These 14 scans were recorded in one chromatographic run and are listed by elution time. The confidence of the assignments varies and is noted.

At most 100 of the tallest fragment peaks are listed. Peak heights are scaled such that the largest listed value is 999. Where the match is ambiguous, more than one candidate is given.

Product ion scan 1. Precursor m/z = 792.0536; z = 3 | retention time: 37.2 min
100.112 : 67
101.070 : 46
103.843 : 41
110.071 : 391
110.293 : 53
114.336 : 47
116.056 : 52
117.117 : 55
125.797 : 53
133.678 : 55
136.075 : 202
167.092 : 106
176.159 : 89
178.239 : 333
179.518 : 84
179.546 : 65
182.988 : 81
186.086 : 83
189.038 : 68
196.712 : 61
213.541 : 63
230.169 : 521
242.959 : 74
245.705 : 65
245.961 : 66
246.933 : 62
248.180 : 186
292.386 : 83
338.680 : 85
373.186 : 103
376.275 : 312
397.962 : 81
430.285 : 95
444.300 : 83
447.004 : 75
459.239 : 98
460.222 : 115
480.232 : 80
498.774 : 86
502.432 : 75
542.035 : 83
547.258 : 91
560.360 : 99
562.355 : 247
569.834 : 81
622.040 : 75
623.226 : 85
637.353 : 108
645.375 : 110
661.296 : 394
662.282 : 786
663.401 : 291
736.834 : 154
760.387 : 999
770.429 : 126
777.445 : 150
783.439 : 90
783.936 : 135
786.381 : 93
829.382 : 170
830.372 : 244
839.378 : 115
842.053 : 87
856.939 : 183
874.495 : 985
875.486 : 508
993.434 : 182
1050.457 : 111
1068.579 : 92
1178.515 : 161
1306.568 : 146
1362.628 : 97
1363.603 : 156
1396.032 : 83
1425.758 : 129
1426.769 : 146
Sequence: [TMT6plex]-N[Deamidated]DSDPAYGQQGHPNTWK[TMT6plex]
Confidence: fairly high
Peak labels: 376.275 = y1 | 562.355 = y2 | 663.401 = y3 | 777.445 = y4 | 874.495 = y5 | 1068.579 = y7 | 856.939 = y13 2+ | 460.222 = b2 | 547.258 = b3 | 662.282 = b4 | 830.372 = b6 | 993.434 = b7 | 1050.457 = b8 | 1178.515 = b9 | 1306.568 = b10 | 1363.603 = b11 | 786.381 = parent-NH3 3+ | 186.086 = internal-GQ | 101.070 = imm(Q) | 110.071 = imm(H) | 136.075 = imm(Y) | 230.169 = tag ion

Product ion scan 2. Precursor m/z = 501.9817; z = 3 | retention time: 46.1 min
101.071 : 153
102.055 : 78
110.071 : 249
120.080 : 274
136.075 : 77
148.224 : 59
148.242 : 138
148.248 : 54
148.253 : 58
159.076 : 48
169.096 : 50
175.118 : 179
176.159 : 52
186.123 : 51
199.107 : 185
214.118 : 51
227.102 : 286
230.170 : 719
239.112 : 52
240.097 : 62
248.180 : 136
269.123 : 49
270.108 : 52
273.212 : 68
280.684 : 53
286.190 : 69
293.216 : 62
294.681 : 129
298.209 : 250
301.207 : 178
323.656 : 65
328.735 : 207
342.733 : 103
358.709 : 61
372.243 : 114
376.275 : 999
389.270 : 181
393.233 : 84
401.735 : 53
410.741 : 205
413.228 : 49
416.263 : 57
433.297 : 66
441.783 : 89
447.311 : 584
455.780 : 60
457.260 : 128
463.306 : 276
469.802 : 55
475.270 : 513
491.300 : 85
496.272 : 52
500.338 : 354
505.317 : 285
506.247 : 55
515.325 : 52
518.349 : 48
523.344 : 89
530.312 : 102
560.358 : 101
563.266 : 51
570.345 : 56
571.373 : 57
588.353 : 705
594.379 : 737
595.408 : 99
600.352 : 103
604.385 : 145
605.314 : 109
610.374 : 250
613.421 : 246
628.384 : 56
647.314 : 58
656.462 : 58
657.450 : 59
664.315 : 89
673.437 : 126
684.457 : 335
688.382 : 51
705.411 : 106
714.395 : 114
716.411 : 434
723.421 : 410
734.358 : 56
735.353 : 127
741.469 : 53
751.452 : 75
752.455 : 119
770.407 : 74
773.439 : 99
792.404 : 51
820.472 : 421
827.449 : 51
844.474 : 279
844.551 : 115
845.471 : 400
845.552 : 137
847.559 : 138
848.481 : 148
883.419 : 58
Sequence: AAK[TMT6plex]LAPEFAK[TMT6plex]
Confidence: high
Peak labels: 376.275 = y1 | 447.311 = y2 | 594.379 = y3 | 723.421 = y4 | 820.472 = y5 | 410.741 = y5 2+ | 500.338 = b3 | 613.421 = b4 | 684.457 = b5 | 342.733 = b5 2+ | 455.780 = b7 2+ | 705.411 = y4-H2O | 401.735 = y5-H2O 2+ | 595.408 = b4-H2O | 298.209 = b4-H2O 2+ | 656.462 = a5 | 102.055 = imm(E) | 120.080 = imm(F) | 230.170 = tag ion

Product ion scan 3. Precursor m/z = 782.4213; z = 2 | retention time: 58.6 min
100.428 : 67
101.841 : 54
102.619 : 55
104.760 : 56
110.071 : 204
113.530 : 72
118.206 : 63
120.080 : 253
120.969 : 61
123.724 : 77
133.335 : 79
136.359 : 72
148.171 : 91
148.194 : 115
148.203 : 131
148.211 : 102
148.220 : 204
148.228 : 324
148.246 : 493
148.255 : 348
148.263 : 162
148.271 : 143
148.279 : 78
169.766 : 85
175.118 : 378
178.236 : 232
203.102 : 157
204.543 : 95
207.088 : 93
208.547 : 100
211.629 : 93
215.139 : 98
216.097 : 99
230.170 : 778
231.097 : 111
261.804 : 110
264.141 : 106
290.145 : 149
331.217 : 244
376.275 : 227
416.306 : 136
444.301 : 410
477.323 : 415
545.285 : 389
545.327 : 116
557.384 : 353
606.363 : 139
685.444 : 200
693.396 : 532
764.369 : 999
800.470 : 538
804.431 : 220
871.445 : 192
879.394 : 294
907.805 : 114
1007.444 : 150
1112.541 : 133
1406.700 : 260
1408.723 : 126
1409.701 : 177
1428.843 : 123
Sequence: [TMT6plex]-TLIQN[Deamidated]C[Carbamidomethyl]GASTIR
Confidence: high
Peak labels: 175.118 = y1 | 764.369 = y7 | 879.394 = y8 | 331.217 = b1 | 444.301 = b2 | 557.384 = b3 | 685.444 = b4 | 800.470 = b5 | 416.306 = a2 | 216.097 = internal-GAS | 230.170 = tag ion

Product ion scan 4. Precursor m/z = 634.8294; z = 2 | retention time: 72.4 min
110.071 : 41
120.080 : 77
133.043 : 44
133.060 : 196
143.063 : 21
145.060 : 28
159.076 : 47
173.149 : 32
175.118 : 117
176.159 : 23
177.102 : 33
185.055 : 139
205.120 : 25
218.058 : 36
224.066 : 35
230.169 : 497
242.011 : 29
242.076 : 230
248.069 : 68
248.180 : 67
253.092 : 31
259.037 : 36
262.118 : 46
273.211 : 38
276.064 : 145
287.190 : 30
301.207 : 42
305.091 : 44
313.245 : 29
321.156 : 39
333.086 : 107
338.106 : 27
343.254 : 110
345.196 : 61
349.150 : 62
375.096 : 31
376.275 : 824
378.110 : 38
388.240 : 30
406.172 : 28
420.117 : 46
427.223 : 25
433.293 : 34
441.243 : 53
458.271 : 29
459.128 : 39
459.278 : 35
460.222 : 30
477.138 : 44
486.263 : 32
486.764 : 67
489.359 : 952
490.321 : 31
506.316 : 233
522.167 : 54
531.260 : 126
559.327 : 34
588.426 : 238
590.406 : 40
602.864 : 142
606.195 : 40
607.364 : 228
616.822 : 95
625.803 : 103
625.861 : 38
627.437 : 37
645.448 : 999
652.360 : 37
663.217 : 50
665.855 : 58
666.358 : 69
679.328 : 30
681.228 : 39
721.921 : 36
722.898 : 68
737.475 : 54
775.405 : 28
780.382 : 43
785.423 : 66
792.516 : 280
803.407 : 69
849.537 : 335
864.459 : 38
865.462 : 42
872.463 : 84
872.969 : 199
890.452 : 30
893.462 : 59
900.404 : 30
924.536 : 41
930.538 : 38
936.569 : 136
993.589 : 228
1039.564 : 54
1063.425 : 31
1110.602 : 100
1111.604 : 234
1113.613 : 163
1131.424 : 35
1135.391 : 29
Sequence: DC[Carbamidomethyl]GSGFGVIK[TMT6plex]
Confidence: high
Peak labels: 376.275 = y1 | 489.359 = y2 | 588.426 = y3 | 645.448 = y4 | 792.516 = y5 | 849.537 = y6 | 936.569 = y7 | 993.589 = y8 | 276.064 = b2 | 333.086 = b3 | 420.117 = b4 | 477.138 = b5 | 681.228 = b7 | 627.437 = y4-H2O | 459.128 = b5-H2O | 606.195 = b6-H2O | 663.217 = b7-H2O | 248.069 = a2 | 305.091 = a3 | 145.060 = internal-GS | 218.058 = internal-C[Carbamidomethyl]G | 262.118 = internal-GFG | 349.150 = internal-GSGF | 120.080 = imm(F) | 133.043 = imm(C(cam)) | 230.169 = tag ion

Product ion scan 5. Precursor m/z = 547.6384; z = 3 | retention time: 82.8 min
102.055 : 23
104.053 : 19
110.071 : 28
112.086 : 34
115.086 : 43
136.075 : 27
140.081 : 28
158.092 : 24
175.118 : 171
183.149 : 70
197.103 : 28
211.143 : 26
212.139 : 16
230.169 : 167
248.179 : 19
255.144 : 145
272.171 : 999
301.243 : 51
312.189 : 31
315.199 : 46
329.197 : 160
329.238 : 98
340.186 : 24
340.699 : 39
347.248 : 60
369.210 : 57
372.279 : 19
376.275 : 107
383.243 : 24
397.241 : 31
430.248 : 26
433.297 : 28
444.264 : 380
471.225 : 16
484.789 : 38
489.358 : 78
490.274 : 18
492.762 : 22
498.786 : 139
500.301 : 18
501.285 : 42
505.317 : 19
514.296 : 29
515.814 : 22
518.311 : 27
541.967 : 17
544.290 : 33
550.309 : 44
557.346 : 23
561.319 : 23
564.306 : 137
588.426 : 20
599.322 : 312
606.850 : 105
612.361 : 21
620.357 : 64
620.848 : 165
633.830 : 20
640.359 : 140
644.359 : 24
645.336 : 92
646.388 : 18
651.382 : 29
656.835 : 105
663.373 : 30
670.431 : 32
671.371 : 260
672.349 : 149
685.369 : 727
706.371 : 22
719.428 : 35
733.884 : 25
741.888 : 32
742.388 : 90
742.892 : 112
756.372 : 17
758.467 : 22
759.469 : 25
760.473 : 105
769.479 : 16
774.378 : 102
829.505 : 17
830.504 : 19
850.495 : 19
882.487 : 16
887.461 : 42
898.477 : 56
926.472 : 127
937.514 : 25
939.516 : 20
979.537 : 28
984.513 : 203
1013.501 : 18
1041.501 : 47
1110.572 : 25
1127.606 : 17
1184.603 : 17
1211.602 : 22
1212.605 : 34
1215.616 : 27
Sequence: [TMT6plex]-VN[Deamidated]GRPLEMIEPR
Confidence: high
Peak labels: 175.118 = y1 | 272.171 = y2 | 514.296 = y4 | 645.336 = y5 | 774.378 = y6 | 887.461 = y7 | 984.513 = y8 | 492.762 = y8 2+ | 599.322 = y10 2+ | 656.835 = y11 2+ | 329.238 = b1 | 444.264 = b2 | 501.285 = b3 | 329.197 = b4 2+ | 498.786 = b7 2+ | 1127.606 = b8 | 564.306 = b8 2+ | 620.848 = b9 2+ | 685.369 = b10 2+ | 158.092 = y1-NH3 | 255.144 = y2-NH3 | 756.372 = y6-H2O | 640.359 = b4-NH3 | 369.210 = b5-NH3 2+ | 850.495 = b6-NH3 | 979.537 = b7-NH3 | 490.274 = b7-NH3 2+ | 1110.572 = b8-NH3 | 301.243 = a1 | 183.149 = internal-PL-CO | 211.143 = internal-PL | 340.186 = internal-PLE | 471.225 = internal-PLEM | 102.055 = imm(E) | 104.053 = imm(M) | 112.086 = imm(R-NH3) | 230.169 = tag ion

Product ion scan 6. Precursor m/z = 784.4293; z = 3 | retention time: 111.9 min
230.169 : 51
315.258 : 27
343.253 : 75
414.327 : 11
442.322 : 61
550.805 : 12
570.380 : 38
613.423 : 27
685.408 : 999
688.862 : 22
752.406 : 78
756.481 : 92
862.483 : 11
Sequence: [TMT6plex]-REPGLGFNFELTEQQK[TMT6plex]
Confidence: low
Peak labels: 862.483 = y5 | 550.805 = b8 2+ | 688.862 = b10 2+ | 230.169 = tag ion

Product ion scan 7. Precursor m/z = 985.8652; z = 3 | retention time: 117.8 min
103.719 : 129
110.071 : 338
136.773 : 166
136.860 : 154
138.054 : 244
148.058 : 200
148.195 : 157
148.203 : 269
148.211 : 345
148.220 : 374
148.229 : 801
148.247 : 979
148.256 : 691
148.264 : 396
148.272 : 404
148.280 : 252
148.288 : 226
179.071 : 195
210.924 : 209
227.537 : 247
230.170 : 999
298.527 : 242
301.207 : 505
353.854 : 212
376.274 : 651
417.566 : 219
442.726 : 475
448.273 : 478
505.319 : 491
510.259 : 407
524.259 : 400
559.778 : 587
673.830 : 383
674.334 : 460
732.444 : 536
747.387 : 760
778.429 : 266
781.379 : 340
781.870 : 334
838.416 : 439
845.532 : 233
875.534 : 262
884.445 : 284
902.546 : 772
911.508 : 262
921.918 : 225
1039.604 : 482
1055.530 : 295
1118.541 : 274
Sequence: [TMT6plex]-AFPSDHYAVESQLQLHGLNIEK[TMT6plex] isolated at M+1
Confidence: high
Peak labels: 376.274 = y1 | 505.319 = y2 | 732.444 = y4 | 845.532 = y5 | 902.546 = y6 | 1039.604 = y7 | 301.207 = b1 | 448.273 = b2 | 747.387 = b5 | 884.445 = b6 | 442.726 = b6 2+ | 524.259 = b7 2+ | 1118.541 = b8 | 559.778 = b8 2+ | 673.830 = b10 2+ | 781.379 = b12 2+ | 1055.530 = b17 2+ | 110.071 = imm(H) | 230.170 = tag ion | 674.334 = b10 2+ isotope

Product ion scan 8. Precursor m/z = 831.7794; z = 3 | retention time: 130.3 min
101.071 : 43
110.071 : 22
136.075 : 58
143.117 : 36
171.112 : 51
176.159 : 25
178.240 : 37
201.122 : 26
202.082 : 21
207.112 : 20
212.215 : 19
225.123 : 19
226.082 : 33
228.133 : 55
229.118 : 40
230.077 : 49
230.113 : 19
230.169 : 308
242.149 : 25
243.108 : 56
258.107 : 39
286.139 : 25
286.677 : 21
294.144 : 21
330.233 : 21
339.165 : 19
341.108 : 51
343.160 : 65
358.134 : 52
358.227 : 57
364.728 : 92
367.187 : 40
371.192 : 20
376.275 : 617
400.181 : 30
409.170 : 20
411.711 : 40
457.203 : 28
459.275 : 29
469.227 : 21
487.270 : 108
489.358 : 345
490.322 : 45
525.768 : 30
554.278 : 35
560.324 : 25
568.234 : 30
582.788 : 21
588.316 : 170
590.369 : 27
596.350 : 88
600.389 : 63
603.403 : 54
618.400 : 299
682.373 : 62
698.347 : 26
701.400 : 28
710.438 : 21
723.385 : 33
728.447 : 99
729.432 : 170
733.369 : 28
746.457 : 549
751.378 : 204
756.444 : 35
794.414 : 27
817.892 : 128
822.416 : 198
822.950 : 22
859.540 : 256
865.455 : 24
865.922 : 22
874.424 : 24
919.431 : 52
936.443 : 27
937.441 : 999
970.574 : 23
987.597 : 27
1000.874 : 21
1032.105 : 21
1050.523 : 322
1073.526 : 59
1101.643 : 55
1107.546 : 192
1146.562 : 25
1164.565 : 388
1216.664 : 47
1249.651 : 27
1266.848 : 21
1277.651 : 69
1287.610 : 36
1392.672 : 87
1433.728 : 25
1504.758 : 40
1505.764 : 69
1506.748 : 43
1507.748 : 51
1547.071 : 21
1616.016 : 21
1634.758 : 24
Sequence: [TMT6plex]-QETYADIGGLDNQIQEIK[TMT6plex]
Confidence: high
Peak labels: 376.275 = y1 | 489.358 = y2 | 618.400 = y3 | 746.457 = y4 | 859.540 = y5 | 987.597 = y6 | 1101.643 = y7 | 1216.664 = y8 | 358.227 = b1 | 487.270 = b2 | 588.316 = b3 | 751.378 = b4 | 822.416 = b5 | 937.441 = b6 | 1050.523 = b7 | 1107.546 = b8 | 1164.565 = b9 | 1277.651 = b10 | 1392.672 = b11 | 600.389 = y3-H2O | 728.447 = y4-H2O | 729.432 = y4-NH3 | 364.728 = y4-H2O 2+ | 970.574 = y6-NH3 | 733.369 = b4-H2O | 919.431 = b6-H2O | 1146.562 = b9-H2O | 330.233 = a1 | 459.275 = a2 | 560.324 = a3 | 723.385 = a4 | 1249.651 = a10 | 143.117 = internal-IG-CO | 171.112 = internal-IG | 201.122 = internal-DI-CO | 202.082 = internal-DN-CO | 228.133 = internal-IGG | 229.118 = internal-DI | 230.077 = internal-DN | 230.113 = internal-QE-CO | 242.149 = internal-QI | 243.108 = internal-NQ | 258.107 = internal-QE | 286.139 = internal-DIG | 343.160 = internal-LDN | 358.134 = internal-DNQ | 371.192 = internal-IQE | 400.181 = internal-GLDN | 101.071 = imm(Q) | 136.075 = imm(Y) | 230.169 = tag ion

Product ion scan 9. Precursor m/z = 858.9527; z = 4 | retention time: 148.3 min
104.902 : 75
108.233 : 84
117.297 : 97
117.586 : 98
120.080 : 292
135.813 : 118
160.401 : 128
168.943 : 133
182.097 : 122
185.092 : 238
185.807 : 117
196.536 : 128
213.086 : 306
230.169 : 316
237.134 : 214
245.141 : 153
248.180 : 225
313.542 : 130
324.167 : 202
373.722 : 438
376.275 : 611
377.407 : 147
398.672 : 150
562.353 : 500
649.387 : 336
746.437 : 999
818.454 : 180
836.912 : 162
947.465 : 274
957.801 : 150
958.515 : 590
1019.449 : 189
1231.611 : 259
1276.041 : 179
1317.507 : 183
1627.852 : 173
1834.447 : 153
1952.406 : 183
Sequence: VHSPNAANVGLALVSGYNLFHEAIPDPSWK[TMT6plex]
Confidence: fairly high
Peak labels: 376.275 = y1 | 562.353 = y2 | 649.387 = y3 | 746.437 = y4 | 373.722 = y4 2+ | 958.515 = y6 | 237.134 = b2 | 324.167 = b3 | 947.465 = b10 | 185.092 = internal-SP | 213.086 = internal-PD | 120.080 = imm(F) | 230.169 = tag ion

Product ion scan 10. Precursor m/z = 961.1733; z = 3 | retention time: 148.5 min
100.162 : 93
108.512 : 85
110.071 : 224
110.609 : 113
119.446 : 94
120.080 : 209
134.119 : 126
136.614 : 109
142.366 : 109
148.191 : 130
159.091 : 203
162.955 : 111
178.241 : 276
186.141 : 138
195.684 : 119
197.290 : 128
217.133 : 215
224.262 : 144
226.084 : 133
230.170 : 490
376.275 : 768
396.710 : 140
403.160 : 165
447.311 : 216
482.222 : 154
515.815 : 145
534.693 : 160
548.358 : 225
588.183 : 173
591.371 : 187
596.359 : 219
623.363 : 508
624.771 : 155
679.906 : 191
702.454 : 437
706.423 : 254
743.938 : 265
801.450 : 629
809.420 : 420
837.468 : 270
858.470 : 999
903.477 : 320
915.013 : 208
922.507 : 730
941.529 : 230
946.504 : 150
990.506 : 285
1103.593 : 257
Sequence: [TMT6plex]-VSEYTLPADATGPFVLSGYSGYK[TMT6plex] isolated at M+1
Confidence: fairly high
Peak labels: 376.275 = y1 | 596.359 = y3 | 903.477 = y6 | 990.506 = y7 | 1103.593 = y8 | 809.420 = b5 | 922.507 = b6 | 120.080 = imm(F) | 230.170 = tag ion

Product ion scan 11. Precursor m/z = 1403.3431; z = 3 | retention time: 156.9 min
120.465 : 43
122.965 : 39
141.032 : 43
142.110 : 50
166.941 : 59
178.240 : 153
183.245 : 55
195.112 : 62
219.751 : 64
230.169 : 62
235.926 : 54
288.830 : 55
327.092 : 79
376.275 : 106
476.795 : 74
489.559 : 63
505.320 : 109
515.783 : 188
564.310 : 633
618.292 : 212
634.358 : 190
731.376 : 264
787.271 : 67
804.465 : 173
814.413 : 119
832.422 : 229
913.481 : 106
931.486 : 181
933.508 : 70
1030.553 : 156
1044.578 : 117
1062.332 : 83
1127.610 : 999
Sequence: [TMT6plex]-DDSAITVLTGN[Deamidated]GDYYSSGNDLTNFTDIPPEGIEEK[TMT6plex] isolated at M+1
Confidence: low
Other possibilities: [TMT6plex]-DDSAITVLTGNGDYYSSGNDLTN[Deamidated]FTDIPPEGIEEK[TMT6plex] isolated at M+1 (very low); [TMT6plex]-DDSAITVLTGNGDYYSSGN[Deamidated]DLTNFTDIPPEGIEEK[TMT6plex] isolated at M+1 (very low)
Peak labels under the best match: 376.275 = y1 | 505.320 = y2 | 634.358 = y3 | 804.465 = y5 | 933.508 = y6 | 1030.553 = y7 | 515.783 = y7 2+ | 1127.610 = y8 | 564.310 = y8 2+ | 618.292 = b4 | 731.376 = b5 | 832.422 = b6 | 931.486 = b7 | 1044.578 = b8 | 814.413 = b6-H2O | 913.481 = b7-H2O | 195.112 = internal-PP | 230.169 = tag ion

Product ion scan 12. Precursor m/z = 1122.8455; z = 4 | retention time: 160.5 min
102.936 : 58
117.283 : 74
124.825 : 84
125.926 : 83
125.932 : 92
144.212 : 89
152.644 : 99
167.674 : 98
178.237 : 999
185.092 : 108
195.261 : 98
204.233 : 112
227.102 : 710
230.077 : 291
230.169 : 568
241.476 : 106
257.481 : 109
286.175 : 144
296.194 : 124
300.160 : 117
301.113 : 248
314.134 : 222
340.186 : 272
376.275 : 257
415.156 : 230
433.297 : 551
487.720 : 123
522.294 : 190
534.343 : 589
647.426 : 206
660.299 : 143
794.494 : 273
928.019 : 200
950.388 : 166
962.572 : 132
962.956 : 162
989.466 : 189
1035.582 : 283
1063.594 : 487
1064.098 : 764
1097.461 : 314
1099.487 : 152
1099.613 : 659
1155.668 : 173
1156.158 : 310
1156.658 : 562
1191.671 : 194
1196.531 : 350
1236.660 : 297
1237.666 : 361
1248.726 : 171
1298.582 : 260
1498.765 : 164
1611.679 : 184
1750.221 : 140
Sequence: NDANPETHAFVTSPEIVTALAIAGTLK[TMT6plex]FNPETDFLTGK[TMT6plex]
Confidence: fairly high
Peak labels: 376.275 = y1 | 433.297 = y2 | 534.343 = y3 | 647.426 = y4 | 794.494 = y5 | 1236.660 = y9 | 928.019 = y12 2+ | 1063.594 = y15 2+ | 1035.582 = y25 3+ | 230.077 = b2 | 301.113 = b3 | 415.156 = b4 | 950.388 = b9 | 1097.461 = b10 | 1196.531 = b11 | 989.466 = b19-NH3 2+ | 286.175 = internal-TAL | 314.134 = internal-SPE | 340.186 = internal-PEI | 230.169 = tag ion | 1064.098 = y15 2+ isotope | 1237.666 = y9 isotope

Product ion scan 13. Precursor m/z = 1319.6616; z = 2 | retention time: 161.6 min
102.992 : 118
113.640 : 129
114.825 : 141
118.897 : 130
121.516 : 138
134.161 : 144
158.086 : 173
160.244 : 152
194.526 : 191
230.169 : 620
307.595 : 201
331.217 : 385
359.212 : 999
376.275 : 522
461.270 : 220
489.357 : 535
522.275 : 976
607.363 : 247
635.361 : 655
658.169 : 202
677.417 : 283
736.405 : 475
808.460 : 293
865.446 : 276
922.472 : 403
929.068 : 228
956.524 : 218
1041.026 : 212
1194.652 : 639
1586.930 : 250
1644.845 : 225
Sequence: [TMT6plex]-EYITEGFENMPAAFMGMLK[TMT6plex] isolated at M+1
Confidence: high
Peak labels: 376.275 = y1 | 489.357 = y2 | 677.417 = y4 | 808.460 = y5 | 1194.652 = y9 | 359.212 = b1 | 522.275 = b2 | 635.361 = b3 | 736.405 = b4 | 865.446 = b5 | 922.472 = b6 | 331.217 = a1 | 607.363 = a3 | 230.169 = tag ion

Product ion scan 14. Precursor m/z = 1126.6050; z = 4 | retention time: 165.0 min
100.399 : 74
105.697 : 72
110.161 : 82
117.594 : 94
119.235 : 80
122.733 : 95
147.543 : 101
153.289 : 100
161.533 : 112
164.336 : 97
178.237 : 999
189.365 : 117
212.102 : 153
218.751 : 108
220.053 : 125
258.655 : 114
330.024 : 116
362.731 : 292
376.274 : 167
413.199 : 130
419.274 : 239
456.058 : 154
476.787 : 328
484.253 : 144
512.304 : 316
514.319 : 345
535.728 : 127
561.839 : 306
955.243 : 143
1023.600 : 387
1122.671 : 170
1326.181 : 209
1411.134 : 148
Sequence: [TMT6plex]-GVQPLLDAVLEYLPNPSEVQNYAILNQDDDSK[TMT6plex]EK[TMT6plex] isolated at M+1
Confidence: low
Peak labels: 376.274 = y1 | 1326.181 = y19 2+ | 514.319 = b3 | 1023.600 = b8 | 1122.671 = b9

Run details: The sample derives from Felis catus. Sample conditions: material: kidney cortex. The protein sample was treated with trypsin for digestion. Acquisition instrument: Orbitrap Fusion Lumos.